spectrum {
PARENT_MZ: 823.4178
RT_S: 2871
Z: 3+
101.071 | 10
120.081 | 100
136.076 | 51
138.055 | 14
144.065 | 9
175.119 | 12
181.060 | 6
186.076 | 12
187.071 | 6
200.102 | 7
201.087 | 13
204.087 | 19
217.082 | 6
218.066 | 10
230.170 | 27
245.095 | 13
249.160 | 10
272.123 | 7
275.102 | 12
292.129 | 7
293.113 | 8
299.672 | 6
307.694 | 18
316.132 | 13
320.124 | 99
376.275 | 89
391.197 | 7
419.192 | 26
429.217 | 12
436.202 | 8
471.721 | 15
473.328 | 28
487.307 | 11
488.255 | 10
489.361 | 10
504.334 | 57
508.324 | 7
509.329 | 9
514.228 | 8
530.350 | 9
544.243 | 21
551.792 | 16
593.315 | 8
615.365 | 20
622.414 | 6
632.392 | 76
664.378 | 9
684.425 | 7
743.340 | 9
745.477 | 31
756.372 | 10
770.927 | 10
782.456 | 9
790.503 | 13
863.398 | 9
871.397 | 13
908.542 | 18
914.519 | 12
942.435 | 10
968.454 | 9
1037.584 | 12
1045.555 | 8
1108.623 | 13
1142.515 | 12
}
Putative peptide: DGFVPM[+15.9949]ALDAQQAAEYIQQK[+229.1629] (good) / DGFVP[+15.9949]MALDAQQAAEYIQQK[+229.1629] (speculative)
Too few site-determining ions to place the modification firmly.
Chemical formula: C106[13C]4H171N26[15N]O35S; Monoisotopic mass: 2467.2256 Da; Intensity explained: 66%; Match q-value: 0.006; Protein's organism: Oceanidesulfovibrio marinus; Stretches of unproven order: D1-F3, P5-A13
Peak assignments for the leading candidate: 101.07: imm Q, 120.08: imm F, 136.08: imm Y, 187.07: int(DA), 200.10: int(AQ), 201.09: int(AE), 230.17: intact tag, 245.10: int(PM[+15.9949]), 272.12: int(AAE), 275.10: int(EY-H2O), 292.13: a3, 293.11: int(EY), 316.13: int(PM[+15.9949]A), 320.12: b3, 376.28: y1, 391.20: a4, 419.19: b4, 429.22: int(PM[+15.9949]AL), 487.31: y2-NH3, 504.33: y2, 544.24: int(PM[+15.9949]ALD), 615.37: y3-NH3, 632.39: y3, 745.48: y4, 908.54: y5, 1037.58: y6, 1108.62: y7

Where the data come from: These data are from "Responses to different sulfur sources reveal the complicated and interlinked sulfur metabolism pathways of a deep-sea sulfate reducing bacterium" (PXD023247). Sample: Oceanidesulfovibrio marinus. Recorded for this sample: run type: fraction series; strain: CS1; material: cells. The protein sample was treated with trypsin for digestion. The instrument was Q Exactive Plus, and the fragmentation method was HCD.